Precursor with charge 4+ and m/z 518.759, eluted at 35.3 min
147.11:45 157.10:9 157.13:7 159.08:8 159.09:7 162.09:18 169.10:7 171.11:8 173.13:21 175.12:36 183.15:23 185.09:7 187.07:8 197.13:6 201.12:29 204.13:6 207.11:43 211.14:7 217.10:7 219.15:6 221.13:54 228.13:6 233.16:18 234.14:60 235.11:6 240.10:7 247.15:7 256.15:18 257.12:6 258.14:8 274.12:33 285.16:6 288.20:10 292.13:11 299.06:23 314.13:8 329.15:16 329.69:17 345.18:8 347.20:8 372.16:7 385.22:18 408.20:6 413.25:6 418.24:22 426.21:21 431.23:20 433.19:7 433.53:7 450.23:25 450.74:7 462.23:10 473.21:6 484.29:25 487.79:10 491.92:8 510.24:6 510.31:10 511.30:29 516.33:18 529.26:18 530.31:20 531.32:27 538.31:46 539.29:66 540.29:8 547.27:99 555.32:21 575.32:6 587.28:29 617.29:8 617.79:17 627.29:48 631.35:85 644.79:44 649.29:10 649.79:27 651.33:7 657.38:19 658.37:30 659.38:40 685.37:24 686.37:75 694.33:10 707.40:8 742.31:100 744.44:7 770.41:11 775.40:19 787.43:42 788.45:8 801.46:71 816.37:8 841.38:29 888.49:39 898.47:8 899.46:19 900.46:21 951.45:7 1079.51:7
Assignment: NGRPIFVDSNRPGDPSESK
How sure: probable
Modifications: none
Chemical formula: C87H138N28O31
Theoretical neutral mass: 2071.0083 Da
Matched intensity: 24%
Backbone bonds with an ion: 8 of 18
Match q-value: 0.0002
Neutral mass: 2071.007 Da
Ions assigned: y(5) = 547.27; y(2) = 234.14; b(5) = 538.31; y(1) = 147.11; y(12)^2 = 644.79; y(11)^2 = 587.28; b(6) = 685.37; b(8) 13C = 900.46; b(8) = 899.46; a(6) = 657.38; y(5)-18 = 529.26; a(5) = 510.31; y(13)^2 = 694.33; y(8) = 816.37; int(PSE) = 314.13; y(3)-18 = 345.18; y(4)-17^2 = 217.10; y(4)-17 = 433.19; int(DSNR) = 473.21; b(4)-17 = 408.20

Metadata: The digest was prepared with trypsin. The peptides were measured on Q Exactive.